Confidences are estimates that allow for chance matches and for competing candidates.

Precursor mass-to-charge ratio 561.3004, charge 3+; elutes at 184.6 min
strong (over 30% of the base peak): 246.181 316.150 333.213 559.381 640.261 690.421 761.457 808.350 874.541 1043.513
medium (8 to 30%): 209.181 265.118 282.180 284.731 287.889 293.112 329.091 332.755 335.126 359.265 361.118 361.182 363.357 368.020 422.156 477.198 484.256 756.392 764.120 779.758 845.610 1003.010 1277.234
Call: YEEFAPALAMLLSVK
Conf.: 0.99
Modified residues: none | Formula: C79H124N16O22S | Precursor mass error: -0.2 ppm | From protein: Serine acetyltransferase (cysE, Q8KCI5) | Neutral mass: 1680.879 Da
Ions assigned: y2 at 246.181, a2 at 265.118, internal-PAL at 282.180, b2 at 293.112, y3 at 333.213, b3 at 422.156, internal-EEFA at 477.198, internal-PALAM at 484.256, y5 at 559.381, b5 at 640.261, y6 at 690.421, y7 at 761.457, b7 at 808.350, y8 at 874.541

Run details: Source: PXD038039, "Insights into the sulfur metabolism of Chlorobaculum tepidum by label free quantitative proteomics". Sample organism: Chlorobaculum tepidum TLS. Sample details: material: whole cell lysate; time: 20 hours post incubation. The proteins had been digested by trypsin. Peptides were fragmented with HCD.